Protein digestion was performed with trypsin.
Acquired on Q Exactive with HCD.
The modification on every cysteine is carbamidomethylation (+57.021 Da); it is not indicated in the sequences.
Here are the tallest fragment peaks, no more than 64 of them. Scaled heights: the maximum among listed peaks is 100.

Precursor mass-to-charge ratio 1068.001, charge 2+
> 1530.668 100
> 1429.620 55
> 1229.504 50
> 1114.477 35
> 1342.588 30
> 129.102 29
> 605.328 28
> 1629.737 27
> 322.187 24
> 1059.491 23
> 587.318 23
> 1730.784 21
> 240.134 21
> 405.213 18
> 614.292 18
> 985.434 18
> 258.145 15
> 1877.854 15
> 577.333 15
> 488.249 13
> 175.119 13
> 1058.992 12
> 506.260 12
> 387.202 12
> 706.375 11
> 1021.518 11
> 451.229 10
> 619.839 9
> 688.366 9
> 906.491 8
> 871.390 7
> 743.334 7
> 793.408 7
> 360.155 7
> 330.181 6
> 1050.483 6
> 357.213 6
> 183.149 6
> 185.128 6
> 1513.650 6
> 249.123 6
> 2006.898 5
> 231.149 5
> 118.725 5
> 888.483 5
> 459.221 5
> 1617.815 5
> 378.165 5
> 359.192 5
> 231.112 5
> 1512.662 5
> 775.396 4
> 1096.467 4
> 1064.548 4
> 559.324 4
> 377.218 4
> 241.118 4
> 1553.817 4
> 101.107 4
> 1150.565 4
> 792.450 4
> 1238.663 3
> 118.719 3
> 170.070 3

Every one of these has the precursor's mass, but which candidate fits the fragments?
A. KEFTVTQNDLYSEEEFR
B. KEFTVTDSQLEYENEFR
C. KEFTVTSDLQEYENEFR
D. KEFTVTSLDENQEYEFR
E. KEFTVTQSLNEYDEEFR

D, sequence KEFTVTSLDENQEYEFR.

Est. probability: 99%
Ions assigned: 101.107 a(1); 175.119 y(1); 231.112 internal FT-H2O; 240.134 b(2)-H2O; 241.118 b(2)-NH3; 249.123 internal FT; 258.145 b(2); 322.187 y(2); 360.155 internal EFT-H2O; 377.218 a(3); 378.165 internal EFT; 387.202 b(3)-H2O; 405.213 b(3); 451.229 y(3); 488.249 b(4)-H2O; 506.260 b(4); 577.333 a(5); 587.318 b(5)-H2O; 605.328 b(5); 614.292 y(4); 688.366 b(6)-H2O; 706.375 b(6); 743.334 y(5); 775.396 b(7)-H2O; 793.408 b(7); 871.390 y(6); 888.483 b(8)-H2O; 906.491 b(8); 985.434 y(7); 1021.518 b(9); 1058.992 prec-H2O++; 1059.491 prec-NH3++; 1096.467 y(8)-H2O; 1114.477 y(8); 1150.565 b(10); 1229.504 y(9); 1342.588 y(10); 1429.620 y(11); 1512.662 y(12)-H2O; 1513.650 y(12)-NH3; 1530.668 y(12); 1629.737 y(13); 1730.784 y(14); 1877.854 y(15); 2006.898 y(16)